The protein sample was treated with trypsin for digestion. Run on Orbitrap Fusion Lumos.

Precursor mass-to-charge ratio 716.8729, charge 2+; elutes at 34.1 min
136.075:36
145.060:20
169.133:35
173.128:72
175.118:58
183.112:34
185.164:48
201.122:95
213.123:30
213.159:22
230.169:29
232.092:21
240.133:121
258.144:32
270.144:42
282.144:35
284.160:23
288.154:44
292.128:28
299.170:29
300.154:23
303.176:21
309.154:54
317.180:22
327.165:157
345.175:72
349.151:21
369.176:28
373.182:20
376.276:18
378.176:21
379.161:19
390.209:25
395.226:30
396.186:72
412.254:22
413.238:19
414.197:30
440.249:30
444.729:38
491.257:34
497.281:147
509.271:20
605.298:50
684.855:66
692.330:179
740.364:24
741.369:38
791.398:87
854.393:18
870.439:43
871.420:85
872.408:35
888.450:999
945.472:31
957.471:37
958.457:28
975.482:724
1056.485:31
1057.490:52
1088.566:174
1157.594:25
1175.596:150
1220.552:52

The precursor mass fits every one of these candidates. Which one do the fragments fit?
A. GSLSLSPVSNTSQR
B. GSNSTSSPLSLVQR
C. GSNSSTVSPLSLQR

Option A: GSLSLSPVSNTSQR. Count the b and y ions that match: 15 for A, 3 for B and 3 for C.

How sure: secure
Labelled peaks:
175.118  y1 +R
303.176  y2 +Q
390.209  y3 +S
491.257  y4 +T
605.298  y5 +N
692.330  y6 +S
791.398  y7 +V
888.450  y8 +P
444.729  y8^2+
975.482  y9 +S
1088.566  y10 +L
1175.596  y11 +S
145.060  b2 +GS
258.144  b3 +L
345.175  b4 +S
373.182  y3-17
870.439  y8-18
871.420  y8-17
957.471  y9-18
958.457  y9-17
1157.594  y11-18
240.133  b3-18
327.165  b4-18
440.249  b5-18
317.180  a4
173.128  SL-28 internal
183.112  SL-18 internal
201.122  SL internal
270.144  SLS-18 internal
284.160  SPV internal
288.154  SLS internal